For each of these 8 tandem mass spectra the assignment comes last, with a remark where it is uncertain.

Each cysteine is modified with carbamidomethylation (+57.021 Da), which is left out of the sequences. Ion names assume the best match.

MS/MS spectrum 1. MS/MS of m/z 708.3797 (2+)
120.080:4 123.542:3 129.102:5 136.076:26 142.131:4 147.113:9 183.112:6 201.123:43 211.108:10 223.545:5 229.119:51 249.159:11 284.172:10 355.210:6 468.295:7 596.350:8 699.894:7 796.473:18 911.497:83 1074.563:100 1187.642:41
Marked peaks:
- y1-H2O, 129.102
- Imm-Y, 136.076
- y1, 147.113
- a2, 201.123
- b2-H2O, 211.108
- b2, 229.119
- y2, 284.172
- y3, 355.210
- y4, 468.295
- y5, 596.350
- y7, 796.473
- y8, 911.497
- y9, 1074.563
- y10, 1187.642
Peptide call: EVLYDSLQLAHK 99%

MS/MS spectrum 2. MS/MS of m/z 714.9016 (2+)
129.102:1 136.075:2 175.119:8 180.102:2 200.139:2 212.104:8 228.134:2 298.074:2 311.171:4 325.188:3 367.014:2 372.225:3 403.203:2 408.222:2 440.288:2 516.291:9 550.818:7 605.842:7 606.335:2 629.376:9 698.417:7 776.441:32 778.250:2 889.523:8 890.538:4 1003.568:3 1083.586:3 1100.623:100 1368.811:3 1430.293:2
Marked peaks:
- y1, 175.119
- internal NI-CO, 200.139
- internal PN, 212.104
- internal NI, 228.134
- b3-H2O, 311.171
- internal PNI, 325.188
- y3, 403.203
- b4-H2O, 408.222
- y4, 516.291
- y9(2+), 550.818
- y10-NH3(2+), 606.335
- y5, 629.376
- y6, 776.441
- y7, 889.523
- y8, 1003.568
- y9-NH3, 1083.586
- y9, 1100.623
Peptide call: ISQPNIFILNNR 99%

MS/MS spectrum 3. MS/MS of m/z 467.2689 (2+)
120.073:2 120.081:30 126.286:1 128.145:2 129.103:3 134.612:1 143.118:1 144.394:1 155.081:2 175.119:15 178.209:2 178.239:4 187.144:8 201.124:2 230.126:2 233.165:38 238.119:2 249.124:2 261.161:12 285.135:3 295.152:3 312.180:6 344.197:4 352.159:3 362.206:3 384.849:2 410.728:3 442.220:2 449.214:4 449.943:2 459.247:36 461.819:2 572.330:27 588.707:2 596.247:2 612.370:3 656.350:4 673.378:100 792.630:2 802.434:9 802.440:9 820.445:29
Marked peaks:
- Imm-F, 120.081
- y1, 175.119
- a2, 233.165
- internal FT, 249.124
- b2, 261.161
- internal FH, 285.135
- y2-NH3, 295.152
- y2, 312.180
- b3-H2O, 344.197
- b3, 362.206
- y6(2+), 410.728
- y3-NH3, 442.220
- y3, 459.247
- y4, 572.330
- y5-NH3, 656.350
- y5, 673.378
- y6-H2O, 802.434
- y6, 820.445
Peptide call: LFTIFHR 99%

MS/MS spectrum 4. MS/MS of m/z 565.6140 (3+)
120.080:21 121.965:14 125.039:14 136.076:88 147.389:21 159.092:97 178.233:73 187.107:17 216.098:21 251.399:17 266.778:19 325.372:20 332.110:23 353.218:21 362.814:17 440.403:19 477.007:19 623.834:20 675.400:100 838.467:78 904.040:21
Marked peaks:
- Imm-Y, 136.076
- Imm-W, 159.092
- internal SQ, 216.098
- b3, 332.110
- y6, 675.400
- y7, 838.467
Peptide call: DTDLPEWYSQVITK 60%

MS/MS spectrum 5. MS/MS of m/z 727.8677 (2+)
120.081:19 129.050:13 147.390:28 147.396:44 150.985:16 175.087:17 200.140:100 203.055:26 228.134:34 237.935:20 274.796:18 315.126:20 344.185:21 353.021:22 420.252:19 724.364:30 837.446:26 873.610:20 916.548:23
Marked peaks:
- Imm-F, 120.081
- a2, 200.140
- b2, 228.134
- y7, 724.364
- y8, 837.446
Peptide call: NLNEFLNFATGSK 90%

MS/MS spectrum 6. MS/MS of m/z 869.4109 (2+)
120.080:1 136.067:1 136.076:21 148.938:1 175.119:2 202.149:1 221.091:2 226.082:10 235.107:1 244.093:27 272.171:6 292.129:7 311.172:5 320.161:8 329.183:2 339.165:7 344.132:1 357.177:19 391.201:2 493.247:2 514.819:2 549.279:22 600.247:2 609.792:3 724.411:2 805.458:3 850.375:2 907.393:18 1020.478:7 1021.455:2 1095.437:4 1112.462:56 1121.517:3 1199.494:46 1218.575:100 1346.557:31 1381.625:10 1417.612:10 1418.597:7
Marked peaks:
- Imm-Y, 136.076
- y1, 175.119
- internal YG, 221.091
- b2-H2O, 226.082
- b2, 244.093
- a3, 329.183
- b3-H2O, 339.165
- b3, 357.177
- internal NLY, 391.201
- y5, 549.279
- y12(2+), 609.792
- y8, 850.375
- y9, 907.393
- y10, 1020.478
- y11, 1121.517
- y12, 1218.575
- y13, 1381.625
Peptide call: ENLYPTLGGEDGPYGR 99%

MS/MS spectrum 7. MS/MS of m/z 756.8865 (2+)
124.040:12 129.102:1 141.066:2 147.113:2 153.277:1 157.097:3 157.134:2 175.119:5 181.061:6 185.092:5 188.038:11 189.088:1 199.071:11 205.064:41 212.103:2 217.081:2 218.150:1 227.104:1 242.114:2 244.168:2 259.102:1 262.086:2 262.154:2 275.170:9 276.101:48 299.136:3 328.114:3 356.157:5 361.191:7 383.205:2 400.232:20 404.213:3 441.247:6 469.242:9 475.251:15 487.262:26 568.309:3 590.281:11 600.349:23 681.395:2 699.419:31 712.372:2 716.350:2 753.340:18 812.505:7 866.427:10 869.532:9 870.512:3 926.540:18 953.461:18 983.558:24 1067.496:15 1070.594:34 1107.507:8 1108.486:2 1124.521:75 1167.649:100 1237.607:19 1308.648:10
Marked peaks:
- internal PS-CO, 157.097
- y1, 175.119
- internal PS, 185.092
- a2, 189.088
- b2-H2O, 199.071
- b2, 217.081
- internal EP, 227.104
- internal PSG, 242.114
- internal SGGG, 259.102
- internal PSGG, 299.136
- b3-H2O, 328.114
- internal PSGGG, 356.157
- y3-NH3, 383.205
- y3, 400.232
- internal PSGGGI, 469.242
- y4, 487.262
- y5, 600.349
- y6-H2O, 681.395
- y6, 699.419
- y7, 812.505
- y8, 869.532
- y9, 926.540
- y10, 983.558
- y11, 1070.594
- y12, 1167.649
Peptide call: ESEPSGGGIVLSPQR 99%

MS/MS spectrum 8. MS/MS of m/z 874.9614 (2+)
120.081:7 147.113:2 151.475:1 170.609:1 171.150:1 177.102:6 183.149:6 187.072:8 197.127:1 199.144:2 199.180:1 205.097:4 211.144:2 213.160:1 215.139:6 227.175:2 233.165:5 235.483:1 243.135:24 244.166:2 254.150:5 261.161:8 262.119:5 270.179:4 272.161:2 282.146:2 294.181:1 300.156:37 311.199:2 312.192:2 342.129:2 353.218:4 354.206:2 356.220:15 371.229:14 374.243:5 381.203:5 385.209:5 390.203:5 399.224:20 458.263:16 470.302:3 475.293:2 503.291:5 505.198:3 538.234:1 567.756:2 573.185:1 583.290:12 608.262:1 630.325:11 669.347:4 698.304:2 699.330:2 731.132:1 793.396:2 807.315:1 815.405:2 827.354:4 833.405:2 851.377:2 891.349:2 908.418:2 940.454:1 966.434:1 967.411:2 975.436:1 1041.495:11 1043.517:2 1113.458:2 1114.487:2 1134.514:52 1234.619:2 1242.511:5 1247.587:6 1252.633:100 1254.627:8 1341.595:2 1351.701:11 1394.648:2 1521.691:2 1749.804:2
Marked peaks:
- y1, 147.113
- b2, 187.072
- a3, 272.161
- b3-H2O, 282.146
- b3, 300.156
- a4, 371.229
- b4, 399.224
- y4, 583.290
- y6, 827.354
- y7, 940.454
- y8, 1041.495
Peptide call: EGIVVPLTLEDYCIK 99%

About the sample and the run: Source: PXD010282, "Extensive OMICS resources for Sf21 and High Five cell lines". Organisms in this study: Spodoptera frugiperda and Trichoplusia ni. Cleavage enzyme: trypsin. Fragments with a clear isotope pattern were recalculated as singly charged ions.